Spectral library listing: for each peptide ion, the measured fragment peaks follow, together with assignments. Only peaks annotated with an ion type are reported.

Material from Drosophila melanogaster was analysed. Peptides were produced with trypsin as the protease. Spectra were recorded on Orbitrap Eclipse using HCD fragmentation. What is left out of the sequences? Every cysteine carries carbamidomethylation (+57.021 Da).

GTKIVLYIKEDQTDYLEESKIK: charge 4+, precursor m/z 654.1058
242.186 12 y2-H2O
260.197 10 y2
358.205 10 y6-H2O^2+
382.245 11 b4-H2O
400.256 32 b4
423.750 10 y7^2+
475.324 24 y4
499.324 32 b5
604.367 38 y5
612.405 25 b6
715.397 21 y6-H2O
733.408 100 y6
775.470 31 b7
793.925 10 b14-H2O^2+
802.930 53 b14^2+
846.492 46 y7
863.438 10 y14^2+
884.461 12 b15^2+
888.555 16 b8
1009.554 24 y8
1124.581 11 y9
ID confidence: 99%